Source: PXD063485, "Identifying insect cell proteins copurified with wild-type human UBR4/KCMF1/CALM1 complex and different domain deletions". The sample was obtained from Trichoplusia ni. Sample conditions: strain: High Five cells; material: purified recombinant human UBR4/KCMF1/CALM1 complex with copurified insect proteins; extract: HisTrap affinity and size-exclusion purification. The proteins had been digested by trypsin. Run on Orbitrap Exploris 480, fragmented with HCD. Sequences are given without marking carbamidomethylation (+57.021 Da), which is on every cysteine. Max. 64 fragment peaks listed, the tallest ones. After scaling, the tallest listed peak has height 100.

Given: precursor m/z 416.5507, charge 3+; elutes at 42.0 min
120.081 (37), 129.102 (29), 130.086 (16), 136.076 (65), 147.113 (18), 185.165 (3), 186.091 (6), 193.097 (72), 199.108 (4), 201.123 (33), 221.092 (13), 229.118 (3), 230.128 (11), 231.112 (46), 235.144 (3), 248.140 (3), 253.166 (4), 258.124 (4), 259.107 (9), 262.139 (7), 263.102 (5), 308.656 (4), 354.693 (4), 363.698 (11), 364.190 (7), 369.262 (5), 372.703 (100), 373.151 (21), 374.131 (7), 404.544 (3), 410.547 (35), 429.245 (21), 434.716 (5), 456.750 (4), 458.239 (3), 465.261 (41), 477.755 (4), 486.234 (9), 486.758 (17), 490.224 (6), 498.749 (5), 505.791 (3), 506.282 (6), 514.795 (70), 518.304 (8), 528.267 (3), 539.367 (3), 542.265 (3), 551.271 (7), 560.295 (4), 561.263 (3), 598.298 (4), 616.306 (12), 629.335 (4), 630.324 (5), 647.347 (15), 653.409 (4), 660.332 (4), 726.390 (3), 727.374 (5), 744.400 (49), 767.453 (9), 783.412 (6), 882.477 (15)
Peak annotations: 147.113 (y1 +K), 518.304 (y4 +RQS), 647.347 (y5 +E), 744.400 (y6 +P), 372.703 (y6²⁺), 429.245 (y7²⁺ +L), 486.758 (y8²⁺ +D), 560.295 (y9²⁺ +F), 551.271 (b9²⁺), 129.102 (y1-H2O), 130.086 (y1-NH3), 629.335 (y5-H2O), 630.324 (y5-NH3), 726.390 (y6-H2O), 727.374 (y6-NH3), 363.698 (y6-H2O²⁺), 364.190 (y6-NH3²⁺), 477.755 (y8-H2O²⁺), 258.124 (b2-H2O), 259.107 (b2-NH3), 373.151 (b3-H2O), 374.131 (b3-NH3), 486.234 (b4-H2O), 434.716 (b7-H2O²⁺), 498.749 (b8-H2O²⁺), 542.265 (b9-H2O²⁺), 248.140 (a2), 410.547 (p-H2O³⁺), 201.123 (internal DL-CO), 229.118 (internal DL), 263.102 (internal FD), 598.298 (internal PERQS), 120.081 (imm. F)
Best candidate: QFDLPERQSK
Chance of being right: 99%
Modified residues: none
Formula: C54H86N16O18
Mass error: -0.3 ppm
Matched intensity: 53%
Taxon: Trichoplusia ni
Observed mass: 1246.630 Da